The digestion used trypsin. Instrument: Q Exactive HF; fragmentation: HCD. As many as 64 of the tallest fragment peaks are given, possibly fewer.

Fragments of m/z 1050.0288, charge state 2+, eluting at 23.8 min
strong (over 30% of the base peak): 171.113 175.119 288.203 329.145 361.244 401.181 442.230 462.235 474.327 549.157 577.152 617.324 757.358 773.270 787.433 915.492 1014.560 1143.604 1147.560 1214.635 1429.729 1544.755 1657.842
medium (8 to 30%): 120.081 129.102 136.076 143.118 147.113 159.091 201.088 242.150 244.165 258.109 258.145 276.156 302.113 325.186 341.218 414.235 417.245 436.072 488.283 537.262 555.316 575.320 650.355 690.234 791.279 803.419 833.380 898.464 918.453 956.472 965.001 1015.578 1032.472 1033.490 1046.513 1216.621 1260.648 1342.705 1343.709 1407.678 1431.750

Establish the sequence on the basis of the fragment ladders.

In neutral form, the 2+ precursor at m/z 1050.0288 has a mass of 2098.043 Da.

Start at 19.018 (water plus a proton) and follow the y series from the C-terminus:
y1 175.119: +156.101 = R
y2 288.203: +113.084 = L/I
y3 417.245: +129.042 = E
y4 488.283: +71.038 = A
y5 617.324: +129.041 = E
y7 787.433: +170.109 = a gap (could be A + V, or G + L/I, in either order)
y8 915.492: +128.059 = Q
y9 1014.560: +99.068 = V
y10 1143.604: +129.044 = E
y11 1214.635: +71.031 = A
y12 1342.705: +128.070 = Q
y13 1429.729: +87.024 = S
y14 1544.755: +115.026 = D
y15 1657.842: +113.087 = L/I
Step from the last y ion to MH+: 441.21 = a gap, left open

Start at 1.007 (a proton) and follow the b series from the N-terminus:
b2 201.088: +200.081 = a gap (could be A + E, or C + P, in either order)
b3 329.145: +128.057 = Q
b4 442.230: +113.085 = L/I
b5 555.316: +113.086 = L/I
b? 956.472: +401.156 = a gap, left open

Partial sequence: [gap 200.081]QLLDSQAEVQ[gap 170.109]EAELR. Leu and Ile weigh the same, so both are written L.

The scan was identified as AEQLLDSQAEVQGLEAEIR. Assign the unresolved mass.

200.081 Da is AE, whose residues add up to 200.080.
170.109 Da is GL, whose residues add up to 170.106.
The whole peptide comes to 2098.054 Da, against 2098.043 measured.

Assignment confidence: fairly confident, 90%
Peaks accounted for: 143.118 internal GL-CO, 171.113 internal GL, 175.119 y1, 201.088 b2, 242.150 internal QL, 258.109 internal EQ, 288.203 y2, 329.145 b3, 414.235 a4, 417.245 y3, 442.230 b4, 488.283 y4, 555.316 b5, 617.324 y5, 787.433 y7, 898.464 y8-NH3, 915.492 y8, 956.472 b9, 1014.560 y9, 1143.604 y10, 1214.635 y11, 1342.705 y12, 1343.709 y12 isotope, 1429.729 y13, 1544.755 y14, 1657.842 y15